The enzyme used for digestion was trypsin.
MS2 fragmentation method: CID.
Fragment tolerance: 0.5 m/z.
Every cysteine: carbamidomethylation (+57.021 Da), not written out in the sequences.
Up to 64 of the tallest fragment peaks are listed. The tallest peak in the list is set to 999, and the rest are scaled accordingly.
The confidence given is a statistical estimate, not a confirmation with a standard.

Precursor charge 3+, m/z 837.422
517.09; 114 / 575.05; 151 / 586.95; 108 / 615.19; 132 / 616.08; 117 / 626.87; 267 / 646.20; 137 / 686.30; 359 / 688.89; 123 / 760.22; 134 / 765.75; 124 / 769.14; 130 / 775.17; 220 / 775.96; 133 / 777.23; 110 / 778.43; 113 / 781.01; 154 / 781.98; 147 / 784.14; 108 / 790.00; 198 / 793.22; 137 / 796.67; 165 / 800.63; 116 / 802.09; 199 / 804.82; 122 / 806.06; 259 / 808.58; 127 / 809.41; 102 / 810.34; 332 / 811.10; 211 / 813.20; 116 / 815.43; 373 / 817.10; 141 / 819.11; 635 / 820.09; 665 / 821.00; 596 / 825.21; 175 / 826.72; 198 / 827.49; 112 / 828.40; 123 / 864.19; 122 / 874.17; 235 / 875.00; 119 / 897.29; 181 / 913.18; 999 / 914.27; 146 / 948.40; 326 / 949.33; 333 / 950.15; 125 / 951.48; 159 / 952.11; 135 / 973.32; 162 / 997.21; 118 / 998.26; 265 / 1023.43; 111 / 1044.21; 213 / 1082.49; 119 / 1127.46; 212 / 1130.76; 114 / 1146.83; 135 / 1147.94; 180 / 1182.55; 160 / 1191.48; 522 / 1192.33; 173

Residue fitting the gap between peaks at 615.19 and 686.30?
The gap equals 71.11 and corresponds to alanine (A), which has a residue mass of 71.04.

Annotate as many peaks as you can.
517.09 -> y5, 646.20 -> y6, 775.17 -> y7, 874.17 -> y8, 973.32 -> y9, 1044.21 -> y10, 815.43 -> y15^2+, 864.19 -> y16^2+, 913.18 -> y17^2+, 948.40 -> y18^2+, 1191.48 -> y22^2+, 615.19 -> b5, 686.30 -> b6, 769.14 -> b14^2+, 819.11 -> b15^2+, 1082.49 -> b20^2+, 1146.83 -> b21^2+, 1182.55 -> b22^2+ or y22-18^2+, 875.00 -> y8 M+1

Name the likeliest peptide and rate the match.
1) KEEEVAPPAEEEKAVVEEAVEAK (high)

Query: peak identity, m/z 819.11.
m/z 819.11, ion b15^2+, the first 15 residues (KEEEVAPPAEEEKAV), charge 2+.